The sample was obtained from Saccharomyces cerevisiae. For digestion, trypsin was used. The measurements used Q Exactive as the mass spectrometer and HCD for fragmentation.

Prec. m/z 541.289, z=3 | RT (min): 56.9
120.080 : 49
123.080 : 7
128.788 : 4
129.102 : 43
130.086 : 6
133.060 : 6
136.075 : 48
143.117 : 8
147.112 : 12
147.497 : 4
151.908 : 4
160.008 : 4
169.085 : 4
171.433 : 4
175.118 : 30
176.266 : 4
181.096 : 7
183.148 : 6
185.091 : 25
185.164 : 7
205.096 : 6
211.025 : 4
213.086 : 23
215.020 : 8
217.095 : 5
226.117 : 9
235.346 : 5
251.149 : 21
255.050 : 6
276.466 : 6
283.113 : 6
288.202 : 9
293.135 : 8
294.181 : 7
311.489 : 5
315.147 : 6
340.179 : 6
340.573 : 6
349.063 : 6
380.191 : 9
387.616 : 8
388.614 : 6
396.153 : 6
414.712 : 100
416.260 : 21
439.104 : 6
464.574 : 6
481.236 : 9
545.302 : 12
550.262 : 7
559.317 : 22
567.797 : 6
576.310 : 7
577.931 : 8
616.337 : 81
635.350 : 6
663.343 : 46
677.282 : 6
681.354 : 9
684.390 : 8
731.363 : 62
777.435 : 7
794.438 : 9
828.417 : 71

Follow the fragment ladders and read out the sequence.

Given a precursor m/z of 541.289 and a charge of 3+, the neutral mass equals 1620.845 Da.

Reading the y ions from the C-terminus, with water plus a proton (19.018) as the start:
y1 175.118: +156.100 = R
y2 288.202: +113.084 = L/I
y3 416.260: +128.058 = Q
y4 545.302: +129.042 = E
y5 616.337: +71.035 = A
y6 731.363: +115.026 = D
y7 828.417: +97.054 = P
Remaining mass between the last y ion and MH+: 793.44 = a stretch of undetermined residues

b series, N-terminal end first, starting from the mass of a proton (1.007):
b2 251.149: +250.142 = a gap (could be H + L/I, in either order)
b3 380.191: +129.042 = E
b4 481.236: +101.045 = T
b6 681.354: +200.118 = a gap (could be L/I + S, or T + V, in either order)
b7 794.438: +113.084 = L/I

What the steps support is [250.142]ET[200.118]LPDAEQLR; they leave the rest open. Any L could be I.

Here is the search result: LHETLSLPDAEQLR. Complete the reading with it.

Gap 250.142 -> LH (250.143)
Gap 200.118 -> LS (200.116)
The whole peptide comes to 1620.847 Da, against 1620.845 measured.

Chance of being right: 99%
Annotation:
m/z 414.712: y7 2+
m/z 616.337: y5
m/z 828.417: y7
m/z 731.363: y6
m/z 663.343: b6-H2O
m/z 175.118: y1
m/z 185.091: int(PD-CO)
m/z 213.086: int(PD)
m/z 416.260: y3
m/z 251.149: b2
m/z 545.302: y4
m/z 380.191: b3
m/z 681.354: b6
m/z 481.236: b4
m/z 288.202: y2
m/z 794.438: b7
m/z 576.310: b5-H2O